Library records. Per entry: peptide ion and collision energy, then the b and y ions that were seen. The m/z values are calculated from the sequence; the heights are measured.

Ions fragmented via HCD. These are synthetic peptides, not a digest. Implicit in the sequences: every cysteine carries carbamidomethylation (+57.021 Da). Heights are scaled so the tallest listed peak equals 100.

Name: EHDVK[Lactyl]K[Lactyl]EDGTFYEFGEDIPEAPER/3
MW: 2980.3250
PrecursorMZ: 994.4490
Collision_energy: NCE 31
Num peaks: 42
134.058 1 b2(2+)
175.119 13 y1
267.109 3 b2
301.151 1 y5(2+)
304.162 2 y2
349.677 15 y6(2+)
382.136 4 b3
401.214 25 y3
406.219 1 y7(2+)
441.222 1 b6(2+)
472.251 24 y4
481.204 5 b4
505.743 1 b7(2+)
563.257 3 b8(2+)
591.767 2 b9(2+)
601.294 8 y5
642.291 2 b10(2+)
681.320 12 b5
698.347 100 y6
715.825 1 b11(2+)
776.352 1 y13(2+)
811.431 16 y7
861.878 3 b13(2+)
881.436 10 b6
900.410 1 y15(2+)
926.458 15 y8
935.413 1 b14(2+)
986.434 1 y17(2+)
1010.479 5 b7
1055.500 5 y9
1112.522 21 y10
1125.506 3 b8
1182.527 2 b9
1255.548 1 b20(2+)
1259.590 12 y11
1283.575 7 b10
1339.593 1 b22(2+)
1388.633 4 y12
1430.643 7 b11
1551.696 2 y13
1593.707 2 b12
1722.749 1 b13

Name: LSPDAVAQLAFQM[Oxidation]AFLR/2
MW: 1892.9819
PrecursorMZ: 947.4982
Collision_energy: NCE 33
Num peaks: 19
175.119 76 y1
201.123 31 b2
288.203 20 y2
298.176 25 b3
435.271 23 y3
484.240 17 b5
506.309 23 y4
583.309 13 b6
781.403 20 y6
782.404 16 b8
928.471 40 y7
999.508 81 y8
1112.592 52 y9
1113.594 11 b11
1240.651 57 y10
1241.652 28 b12
1311.688 100 y11
1410.756 26 y12
1606.793 15 b15

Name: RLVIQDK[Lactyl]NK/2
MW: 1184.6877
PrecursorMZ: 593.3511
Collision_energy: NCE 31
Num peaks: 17
147.113 48 y1
261.156 51 y2
270.192 8 b2
369.261 25 b3
461.272 48 y3
463.277 2 b7(2+)
482.345 26 b4
520.298 5 b8(2+)
576.299 22 y4
610.404 30 b5
704.357 6 y5
725.430 100 b6
817.441 7 y6
916.510 5 y7
925.547 45 b7
1029.594 7 y8
1039.589 25 b8

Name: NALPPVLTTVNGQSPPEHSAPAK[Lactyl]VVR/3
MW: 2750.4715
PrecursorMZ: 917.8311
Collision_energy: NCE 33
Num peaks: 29
175.119 27 y1
186.087 50 b2
274.187 5 y2
299.171 61 b3
371.235 6 y6(2+)
373.256 6 y3
518.799 12 y9(2+)
592.345 6 b6
631.846 9 y11(2+)
680.373 100 y12(2+)
723.889 15 y13(2+)
741.462 40 y6
812.499 26 y7
873.450 11 y16(2+)
899.531 44 y8
922.984 8 y17(2+)
973.508 13 y18(2+)
1024.032 22 y19(2+)
1036.590 32 y9
1080.574 18 y20(2+)
1165.632 5 y10
1178.635 14 y22(2+)
1227.161 66 y23(2+)
1262.685 28 y11
1359.738 70 y12
1446.770 27 y13
1631.850 11 y15
1745.893 12 y16
1844.961 7 y17

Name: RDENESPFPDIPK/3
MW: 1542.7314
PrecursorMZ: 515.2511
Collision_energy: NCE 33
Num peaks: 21
147.113 10 y1
244.166 64 y2
258.114 2 b4(2+)
272.135 10 b2
285.168 6 y5(2+)
322.635 5 b5(2+)
357.250 14 y3
358.703 2 y6(2+)
366.151 4 b6(2+)
401.178 18 b3
407.229 12 y7(2+)
472.277 4 y4
515.221 64 b4
569.329 80 y5
644.263 100 b5
716.398 16 y6
731.295 49 b6
813.451 49 y7
900.483 4 y8
975.417 4 b8
1187.496 2 b10

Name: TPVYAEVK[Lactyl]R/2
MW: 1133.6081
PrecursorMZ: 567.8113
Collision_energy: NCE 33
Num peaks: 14
175.119 23 y1
199.108 20 b2
298.176 19 b3
375.235 3 y2
419.227 2 y6(2+)
461.239 5 b4
474.303 9 y3
517.287 12 y8(2+)
532.277 1 b5
603.346 16 y4
674.383 52 y5
837.446 100 y6
936.515 42 y7
1033.568 5 y8

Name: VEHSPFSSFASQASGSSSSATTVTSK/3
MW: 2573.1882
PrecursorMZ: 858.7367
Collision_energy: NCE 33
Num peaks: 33
147.113 12 y1
234.145 4 y2
335.193 11 y3
366.177 5 b3
434.261 4 y4
453.209 9 b4
509.735 4 b9(2+)
535.309 5 y5
545.254 5 b10(2+)
588.770 2 b11(2+)
636.356 10 y6
652.799 2 b12(2+)
688.318 4 b13(2+)
697.330 4 b6
707.393 7 y7
784.362 3 b7
794.425 9 y8
847.376 100 b17(2+)
871.394 8 b8
881.457 12 y9
968.490 15 y10
1018.463 7 b9
1055.521 7 y11
1061.500 2 y22(2+)
1089.500 11 b10
1112.543 18 y12
1176.532 3 b11
1199.575 27 y13
1270.612 14 y14
1304.591 3 b12
1375.628 2 b13
1398.671 3 y15
1485.703 3 y16

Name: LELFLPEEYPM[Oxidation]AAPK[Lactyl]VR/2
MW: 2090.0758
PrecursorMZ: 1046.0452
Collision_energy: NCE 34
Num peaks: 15
175.119 37 y1
243.134 100 b2
356.218 72 b3
479.263 7 y8(2+)
503.286 22 b4
571.356 35 y4
642.393 11 y5
713.423 13 b6
713.430 13 y6
738.364 10 y12(2+)
860.466 5 y7
957.519 41 y8
1120.582 15 y9
1249.625 8 y10
1475.720 76 y12

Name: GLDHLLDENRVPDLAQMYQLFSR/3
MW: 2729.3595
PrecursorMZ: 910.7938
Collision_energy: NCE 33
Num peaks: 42
171.113 5 b2
175.119 16 y1
212.103 2 b4(2+)
262.151 2 y2
286.140 4 b3
325.187 1 b6(2+)
409.219 4 y3
423.199 28 b4
522.303 7 y4
536.283 33 b5
582.294 14 b10(2+)
631.828 8 b11(2+)
649.367 9 b6
650.362 9 y5
734.866 6 y12(2+)
737.868 14 b13(2+)
764.394 8 b7
794.410 5 b14(2+)
813.425 14 y6
829.928 7 b15(2+)
862.451 3 y14(2+)
893.436 5 b8
893.958 7 b16(2+)
919.473 21 y15(2+)
944.466 14 y7
959.478 5 b17(2+)
983.994 33 y16(2+)
1007.479 2 b9
1041.010 3 b18(2+)
1041.507 44 y17(2+)
1072.524 13 y8
1098.049 100 y18(2+)
1143.562 12 y9
1154.591 67 y19(2+)
1163.580 3 b10
1223.121 12 y20(2+)
1256.646 29 y10
1262.649 4 b11
1280.634 6 y21(2+)
1371.673 3 y11
1468.725 24 y12
1567.794 5 y13

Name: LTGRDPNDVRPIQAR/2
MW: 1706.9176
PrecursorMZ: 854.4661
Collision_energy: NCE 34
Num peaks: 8
175.119 12 y1
428.262 10 b4
543.289 83 b5
583.325 52 y10(2+)
584.352 8 y5
839.521 52 y7
869.411 100 b8
1165.644 50 y10

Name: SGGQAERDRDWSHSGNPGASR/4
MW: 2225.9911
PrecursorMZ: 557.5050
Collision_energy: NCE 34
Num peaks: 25
145.061 6 b2
175.119 15 y1
244.135 47 y5(2+)
262.151 7 y2
333.188 13 y3
390.210 48 y4
487.262 100 y5
494.887 12 b13(3+)
514.566 8 y14(3+)
523.898 14 b14(3+)
536.742 12 b10(2+)
542.905 16 b15(3+)
580.919 38 b16(3+)
601.305 13 y6
613.270 5 b17(3+)
629.782 6 b11(2+)
633.293 5 y17(3+)
658.327 17 y7
673.298 38 b12(2+)
741.827 29 b13(2+)
745.359 15 y8
801.349 8 b8
813.854 15 b15(2+)
870.875 46 b16(2+)
1072.477 6 b10

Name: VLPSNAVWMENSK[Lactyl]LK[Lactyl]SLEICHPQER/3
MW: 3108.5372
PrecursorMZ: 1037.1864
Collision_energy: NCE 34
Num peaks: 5
175.119 20 y1
213.160 13 b2
432.220 5 y3
529.273 100 y4
666.332 32 y5

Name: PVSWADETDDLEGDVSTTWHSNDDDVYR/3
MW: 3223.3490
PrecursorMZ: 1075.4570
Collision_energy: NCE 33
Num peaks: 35
175.119 21 y1
197.128 67 b2
284.160 84 b3
338.182 12 y2
437.251 50 y3
470.240 8 b4
552.278 36 y4
560.736 27 y9(2+)
653.776 7 y10(2+)
656.304 17 b6
667.305 34 y5
754.824 9 y12(2+)
782.332 11 y6
798.340 18 y13(2+)
847.874 19 y14(2+)
896.374 30 y7
933.898 26 y16(2+)
983.406 100 y8
998.419 11 y17(2+)
1001.421 7 b9
1054.961 22 y18(2+)
1116.448 19 b10
1120.465 90 y9
1121.482 42 b20(2+)
1220.512 19 y21(2+)
1229.532 9 b11
1306.545 50 y10
1342.547 18 y23(2+)
1378.066 21 y24(2+)
1407.592 20 y11
1508.640 24 y12
1514.621 12 y26(2+)
1595.672 43 y13
1694.740 13 y14
1866.789 11 y16